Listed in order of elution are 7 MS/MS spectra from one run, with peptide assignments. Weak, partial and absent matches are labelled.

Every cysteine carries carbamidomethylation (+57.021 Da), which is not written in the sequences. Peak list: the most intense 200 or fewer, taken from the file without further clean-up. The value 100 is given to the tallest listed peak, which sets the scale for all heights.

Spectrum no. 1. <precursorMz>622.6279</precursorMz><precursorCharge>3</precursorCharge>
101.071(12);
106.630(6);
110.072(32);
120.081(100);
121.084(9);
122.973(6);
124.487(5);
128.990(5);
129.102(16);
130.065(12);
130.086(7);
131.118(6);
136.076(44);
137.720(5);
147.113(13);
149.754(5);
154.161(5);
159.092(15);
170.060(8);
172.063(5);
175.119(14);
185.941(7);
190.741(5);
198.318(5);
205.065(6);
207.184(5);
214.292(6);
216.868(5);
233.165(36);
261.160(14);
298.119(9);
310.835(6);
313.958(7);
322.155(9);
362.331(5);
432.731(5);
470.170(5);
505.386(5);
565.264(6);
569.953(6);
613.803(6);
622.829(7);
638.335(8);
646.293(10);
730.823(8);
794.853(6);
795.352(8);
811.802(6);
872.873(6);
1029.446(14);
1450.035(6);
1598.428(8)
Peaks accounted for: no assignments
Best hit: none found

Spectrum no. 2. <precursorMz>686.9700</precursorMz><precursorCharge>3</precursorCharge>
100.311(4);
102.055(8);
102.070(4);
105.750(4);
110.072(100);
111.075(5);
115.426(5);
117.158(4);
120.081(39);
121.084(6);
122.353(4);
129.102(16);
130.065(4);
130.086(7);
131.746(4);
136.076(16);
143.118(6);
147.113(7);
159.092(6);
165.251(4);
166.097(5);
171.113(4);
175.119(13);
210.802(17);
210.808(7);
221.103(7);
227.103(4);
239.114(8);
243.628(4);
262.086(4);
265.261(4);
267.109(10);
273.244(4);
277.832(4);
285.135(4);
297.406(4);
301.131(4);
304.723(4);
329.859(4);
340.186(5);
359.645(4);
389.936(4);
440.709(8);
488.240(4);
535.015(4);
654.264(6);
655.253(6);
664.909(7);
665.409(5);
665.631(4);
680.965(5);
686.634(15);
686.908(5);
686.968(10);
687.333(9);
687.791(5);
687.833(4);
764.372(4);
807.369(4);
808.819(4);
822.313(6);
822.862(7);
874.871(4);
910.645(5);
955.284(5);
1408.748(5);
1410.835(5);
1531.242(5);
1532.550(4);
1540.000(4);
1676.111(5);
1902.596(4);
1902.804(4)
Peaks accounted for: no assignments
Best hit: unidentified

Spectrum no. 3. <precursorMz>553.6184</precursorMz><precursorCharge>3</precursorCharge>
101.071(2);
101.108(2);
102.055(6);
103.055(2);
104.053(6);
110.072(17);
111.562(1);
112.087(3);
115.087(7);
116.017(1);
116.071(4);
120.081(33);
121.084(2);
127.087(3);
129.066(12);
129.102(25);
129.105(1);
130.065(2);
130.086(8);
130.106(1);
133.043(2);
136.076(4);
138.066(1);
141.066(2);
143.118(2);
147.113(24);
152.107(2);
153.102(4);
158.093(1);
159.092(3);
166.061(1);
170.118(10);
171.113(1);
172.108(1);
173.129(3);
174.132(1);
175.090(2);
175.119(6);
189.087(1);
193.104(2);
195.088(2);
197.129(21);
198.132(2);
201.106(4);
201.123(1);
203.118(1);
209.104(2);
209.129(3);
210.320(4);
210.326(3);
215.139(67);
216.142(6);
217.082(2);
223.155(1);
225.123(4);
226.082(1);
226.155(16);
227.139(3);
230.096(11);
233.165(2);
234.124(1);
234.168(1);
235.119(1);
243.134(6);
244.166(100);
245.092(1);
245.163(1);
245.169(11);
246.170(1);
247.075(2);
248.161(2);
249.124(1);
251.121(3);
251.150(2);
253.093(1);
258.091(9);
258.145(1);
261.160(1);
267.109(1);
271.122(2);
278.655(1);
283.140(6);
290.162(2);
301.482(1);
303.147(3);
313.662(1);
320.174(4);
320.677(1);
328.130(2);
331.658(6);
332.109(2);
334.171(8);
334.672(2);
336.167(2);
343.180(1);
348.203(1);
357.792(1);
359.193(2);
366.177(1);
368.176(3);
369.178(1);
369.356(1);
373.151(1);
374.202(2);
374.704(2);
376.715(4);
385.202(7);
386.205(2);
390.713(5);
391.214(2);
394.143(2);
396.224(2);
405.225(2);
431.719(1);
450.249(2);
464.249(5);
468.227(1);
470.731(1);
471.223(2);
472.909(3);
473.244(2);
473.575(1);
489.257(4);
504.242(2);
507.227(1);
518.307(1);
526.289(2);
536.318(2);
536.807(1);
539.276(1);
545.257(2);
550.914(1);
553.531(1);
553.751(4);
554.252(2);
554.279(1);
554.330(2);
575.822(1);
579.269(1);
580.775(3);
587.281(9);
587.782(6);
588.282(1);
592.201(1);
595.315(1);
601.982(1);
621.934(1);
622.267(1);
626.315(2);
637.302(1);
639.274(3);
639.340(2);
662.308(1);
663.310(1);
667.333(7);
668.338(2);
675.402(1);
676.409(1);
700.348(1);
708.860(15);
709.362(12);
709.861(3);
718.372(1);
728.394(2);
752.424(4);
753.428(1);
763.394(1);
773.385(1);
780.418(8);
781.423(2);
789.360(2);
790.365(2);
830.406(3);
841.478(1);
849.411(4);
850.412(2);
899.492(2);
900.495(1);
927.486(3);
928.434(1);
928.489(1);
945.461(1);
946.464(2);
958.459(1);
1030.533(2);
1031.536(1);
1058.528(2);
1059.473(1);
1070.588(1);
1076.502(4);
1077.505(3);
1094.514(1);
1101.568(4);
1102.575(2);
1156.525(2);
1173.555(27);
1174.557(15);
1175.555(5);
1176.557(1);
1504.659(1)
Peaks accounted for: 101.071 Imm-Q, 101.108 Imm-K, 102.055 a_1, 104.053 Imm-M, 112.087 Imm-R-NH3, 120.081 Imm-F, 121.084 Imm-F M+1, 129.102 y_1-H2O, 130.086 y_1-NH3, 147.113 y_1, 215.139 a_2, 216.142 a_2 M+1, 225.123 b_2-H2O, 226.155 y_2-H2O, 227.139 y_2-NH3, 233.165 LF-CO internal, 243.134 b_2, 244.166 y_2, 245.169 y_2 M+1, 246.170 y_2 M+2, 247.075 MD internal, 261.160 LF internal, 283.140 PGQ internal, 359.193 y_3, 385.202 PMR internal, 386.205 PMR internal M+1, 394.143 FMD internal, 396.224 PGQL internal, 471.223 b_4, 472.909 y_12+++, 473.244 y_12+++ M+1, 473.575 y_12+++ M+2, 507.227 LFMD internal, 539.276 PMRPG internal, 637.302 y_5, 667.333 PMRPGQ internal, 668.338 PMRPGQ internal M+1, 700.348 y_12-NH3++, 708.860 y_12++, 709.362 y_12++ M+1, 709.861 y_12++ M+2, 763.394 b_7-H2O
Best hit: EIPMRPGQLFMDPK (70%)

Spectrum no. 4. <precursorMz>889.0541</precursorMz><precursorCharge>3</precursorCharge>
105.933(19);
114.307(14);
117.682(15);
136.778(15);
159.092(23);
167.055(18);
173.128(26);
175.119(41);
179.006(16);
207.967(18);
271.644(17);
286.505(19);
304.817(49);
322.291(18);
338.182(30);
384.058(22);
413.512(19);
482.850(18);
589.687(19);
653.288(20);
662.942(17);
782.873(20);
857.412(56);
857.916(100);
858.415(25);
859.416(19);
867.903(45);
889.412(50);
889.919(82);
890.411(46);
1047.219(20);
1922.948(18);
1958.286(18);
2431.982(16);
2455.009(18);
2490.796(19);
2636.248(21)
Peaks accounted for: no assignments
Best hit: none found

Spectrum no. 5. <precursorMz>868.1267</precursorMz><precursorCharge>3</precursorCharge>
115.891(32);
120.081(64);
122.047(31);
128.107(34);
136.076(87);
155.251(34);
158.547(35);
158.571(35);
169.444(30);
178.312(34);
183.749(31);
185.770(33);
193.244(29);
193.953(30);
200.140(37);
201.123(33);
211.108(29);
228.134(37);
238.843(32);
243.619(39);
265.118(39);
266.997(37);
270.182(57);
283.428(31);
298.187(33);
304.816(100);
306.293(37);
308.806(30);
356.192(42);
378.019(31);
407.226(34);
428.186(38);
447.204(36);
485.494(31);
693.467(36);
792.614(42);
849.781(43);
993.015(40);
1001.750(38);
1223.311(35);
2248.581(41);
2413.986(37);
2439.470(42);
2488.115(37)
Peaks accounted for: no assignments
Best hit: unassigned

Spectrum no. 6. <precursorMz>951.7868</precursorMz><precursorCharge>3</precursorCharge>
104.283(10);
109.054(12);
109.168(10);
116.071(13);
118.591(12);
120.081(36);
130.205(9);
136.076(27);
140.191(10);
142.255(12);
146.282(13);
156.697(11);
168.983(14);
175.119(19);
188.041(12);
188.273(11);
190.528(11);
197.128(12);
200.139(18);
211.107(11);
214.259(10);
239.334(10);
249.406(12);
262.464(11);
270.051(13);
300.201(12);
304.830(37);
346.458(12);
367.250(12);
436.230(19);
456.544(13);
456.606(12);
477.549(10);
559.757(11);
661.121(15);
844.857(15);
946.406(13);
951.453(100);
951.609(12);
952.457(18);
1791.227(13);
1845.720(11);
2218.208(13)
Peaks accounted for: no assignments
Best hit: no confident match

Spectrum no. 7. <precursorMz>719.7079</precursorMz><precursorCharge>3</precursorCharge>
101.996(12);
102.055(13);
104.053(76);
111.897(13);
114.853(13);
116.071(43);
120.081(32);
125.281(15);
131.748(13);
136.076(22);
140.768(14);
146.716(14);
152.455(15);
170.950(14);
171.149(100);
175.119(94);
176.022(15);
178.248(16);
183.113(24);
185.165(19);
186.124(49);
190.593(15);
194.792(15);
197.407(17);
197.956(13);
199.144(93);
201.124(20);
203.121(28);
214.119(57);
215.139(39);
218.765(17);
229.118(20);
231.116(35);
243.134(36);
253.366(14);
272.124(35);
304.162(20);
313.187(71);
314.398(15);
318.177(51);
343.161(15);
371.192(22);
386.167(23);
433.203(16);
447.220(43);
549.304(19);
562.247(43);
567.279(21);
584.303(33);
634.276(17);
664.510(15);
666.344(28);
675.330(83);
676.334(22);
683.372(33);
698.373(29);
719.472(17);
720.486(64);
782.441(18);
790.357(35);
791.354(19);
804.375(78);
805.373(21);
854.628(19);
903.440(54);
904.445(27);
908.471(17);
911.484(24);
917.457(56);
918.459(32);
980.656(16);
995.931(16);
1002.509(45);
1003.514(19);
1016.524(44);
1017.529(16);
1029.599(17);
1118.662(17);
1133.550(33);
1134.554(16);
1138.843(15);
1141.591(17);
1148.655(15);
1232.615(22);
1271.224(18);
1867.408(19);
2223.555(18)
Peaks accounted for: no assignments
Best hit: unidentified

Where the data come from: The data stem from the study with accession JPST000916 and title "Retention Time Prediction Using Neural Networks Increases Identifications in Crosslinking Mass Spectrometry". Sampled organism(s): Escherichia coli. The study develops a neural network (xiRT) to predict chromatographic retention times of crosslinked peptides and uses them to rescore crosslink identifications. Data come from a DSS-crosslinked E. coli lysate separated by SEC, SCX, hSAX and reversed-phase chromatography, and from a crosslinked Fanconi anaemia monoubiquitin ligase complex separated by SCX and reversed phase. Proteolysis was carried out with trypsin. For these measurements the instrument was Q Exactive.